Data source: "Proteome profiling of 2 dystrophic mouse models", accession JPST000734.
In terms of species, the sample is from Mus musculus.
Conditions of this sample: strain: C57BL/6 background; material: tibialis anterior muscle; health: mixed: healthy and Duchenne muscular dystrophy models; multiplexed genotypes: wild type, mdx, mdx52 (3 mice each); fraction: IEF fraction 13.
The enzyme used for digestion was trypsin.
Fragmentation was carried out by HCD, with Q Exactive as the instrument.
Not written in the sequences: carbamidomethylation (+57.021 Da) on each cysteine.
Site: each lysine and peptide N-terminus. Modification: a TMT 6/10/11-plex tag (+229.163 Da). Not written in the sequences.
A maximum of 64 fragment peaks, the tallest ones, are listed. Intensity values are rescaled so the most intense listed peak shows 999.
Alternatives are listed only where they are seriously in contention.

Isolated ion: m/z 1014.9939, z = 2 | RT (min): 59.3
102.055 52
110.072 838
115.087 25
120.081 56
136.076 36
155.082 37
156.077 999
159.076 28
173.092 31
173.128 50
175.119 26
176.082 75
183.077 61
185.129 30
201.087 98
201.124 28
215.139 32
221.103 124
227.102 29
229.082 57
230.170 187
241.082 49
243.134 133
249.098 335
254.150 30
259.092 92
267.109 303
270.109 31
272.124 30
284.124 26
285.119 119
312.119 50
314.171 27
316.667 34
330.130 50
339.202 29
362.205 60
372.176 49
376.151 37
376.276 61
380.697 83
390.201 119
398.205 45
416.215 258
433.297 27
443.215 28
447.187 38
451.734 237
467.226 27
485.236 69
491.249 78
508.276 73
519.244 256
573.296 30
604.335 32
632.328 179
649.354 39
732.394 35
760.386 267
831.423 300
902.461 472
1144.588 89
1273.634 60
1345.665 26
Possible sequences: {"CELQAALEEAEASLEH": "weak", "CEIQAALEEAEASLEH": "weak"}
These differ only by I and L, which have the same mass.
Observed mass: 2027.973 Da
Peak assignments, taking the likeliest candidate:
| m/z | ion |
|---|---|
| 102.055 | E immonium |
| 110.072 | H immonium |
| 156.077 | y1 |
| 159.076 | int(AS) |
| 173.092 | int(EA-CO) |
| 173.128 | int(SL-CO) |
| 183.077 | int(EA-H2O) |
| 185.129 | int(AL) |
| 201.087 | int(EA) |
| 201.124 | int(SL) |
| 215.139 | int(EL-CO) |
| 230.170 | intact tag |
| 241.082 | int(EE-H2O) |
| 243.134 | int(EL) |
| 259.092 | int(EE) |
| 267.109 | y2-H2O |
| 272.124 | int(AEA) |
| 285.119 | y2 |
| 312.119 | int(EEA-H2O) |
| 314.171 | int(ALE) |
| 330.130 | int(EEA) |
| 362.205 | a1 |
| 372.176 | int(LEE) |
| 390.201 | b1 |
| 398.205 | y3 |
| 443.215 | int(ALEE) |
| 467.226 | y4-H2O |
| 485.236 | y4 |
| 491.249 | a2 |
| 519.244 | b2 |
| 604.335 | a3 |
| 632.328 | b3 |
| 732.394 | a4 |
| 760.386 | b4 |
| 831.423 | b5 |
| 902.461 | b6 |
| 1144.588 | b8 |
| 1273.634 | b9 |